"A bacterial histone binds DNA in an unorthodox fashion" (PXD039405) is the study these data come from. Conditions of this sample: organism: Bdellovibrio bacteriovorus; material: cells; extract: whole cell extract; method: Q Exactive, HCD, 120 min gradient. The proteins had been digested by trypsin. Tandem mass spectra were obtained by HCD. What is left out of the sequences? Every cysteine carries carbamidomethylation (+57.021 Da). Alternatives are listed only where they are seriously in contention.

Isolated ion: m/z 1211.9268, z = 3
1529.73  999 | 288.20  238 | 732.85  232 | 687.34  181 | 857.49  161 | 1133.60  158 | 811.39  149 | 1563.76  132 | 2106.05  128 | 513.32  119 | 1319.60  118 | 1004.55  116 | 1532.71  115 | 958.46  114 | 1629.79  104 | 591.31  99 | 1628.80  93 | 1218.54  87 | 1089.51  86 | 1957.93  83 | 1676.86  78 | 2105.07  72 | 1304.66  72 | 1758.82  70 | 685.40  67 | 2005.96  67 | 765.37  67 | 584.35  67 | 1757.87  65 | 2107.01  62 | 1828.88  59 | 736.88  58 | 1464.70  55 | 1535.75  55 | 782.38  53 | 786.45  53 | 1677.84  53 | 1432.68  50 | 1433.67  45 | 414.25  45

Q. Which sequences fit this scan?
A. RGSIVATTAFEGNCVIEAEVPLTEMFGYSTDLR
Match confidence: 0.99

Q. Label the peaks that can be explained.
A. 288.20: y2, 591.31: y5, 811.39: y7, 958.46: y8, 1089.51: y9, 1218.54: y10, 1319.60: y11, 1432.68: y12, 1529.73: y13, 765.37: y13²⁺, 1628.80: y14, 1828.88: y16, 1957.93: y17, 414.25: b4, 513.32: b5, 584.35: b6, 685.40: b7, 786.45: b8, 857.49: b9, 1004.55: b10, 1133.60: b11, 1304.66: b13, 1464.70: b14, 732.85: b14²⁺, 1563.76: b15, 782.38: b15²⁺, 1676.86: b16, 2005.96: b19, 1629.79: y14 iso1

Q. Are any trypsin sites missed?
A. Missed cleavage count: 1; located after R1.

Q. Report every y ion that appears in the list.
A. y2, y5, y7, y8, y9, y10, y11, y12, y13, y14, y16 and y17.

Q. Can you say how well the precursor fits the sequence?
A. The calculated m/z comes out at 1211.9236, for an error of +2.6 ppm.